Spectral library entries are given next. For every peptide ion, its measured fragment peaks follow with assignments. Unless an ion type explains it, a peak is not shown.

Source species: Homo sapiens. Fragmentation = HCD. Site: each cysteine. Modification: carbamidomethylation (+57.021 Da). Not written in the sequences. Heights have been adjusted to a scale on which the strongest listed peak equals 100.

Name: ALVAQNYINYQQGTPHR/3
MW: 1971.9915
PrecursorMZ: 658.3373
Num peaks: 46
136.075 61 imm. Y
143.118 35 internal VA-CO
157.133 100 a2
171.113 11 internal VA
175.119 26 y1
185.128 99 b2
185.164 4 internal LV-CO
200.103 21 internal AQ
200.139 9 internal IN-CO
205.118 3 y3++
213.159 3 internal LV
228.134 7 internal IN
243.109 8 internal QN
250.118 17 internal NY-CO
278.113 16 internal NY
284.196 31 b3
292.129 7 internal YQ
299.171 8 internal VAQ
312.177 8 y2
314.145 15 internal AQN
355.232 3 b4
391.195 14 internal NYI
406.171 7 internal QNY
409.229 71 y3
477.209 12 internal AQNY
493.747 8 y8++
510.273 13 y4
567.298 55 y5
597.341 4 b6
607.304 5 y10++
677.346 3 y6-H2O
678.336 3 y6-NH3
695.356 48 y6
800.881 10 y13-H2O++
801.378 12 y13-NH3++
806.397 10 y7-NH3
823.417 46 y7
836.898 4 y14-NH3++
845.412 9 y14++
986.480 54 y8
1083.499 11 y9-NH3
1100.524 81 y9
1196.577 3 y10-NH3
1213.605 35 y10
1376.667 16 y11
1490.723 13 y12
Confidence in the match: 0.99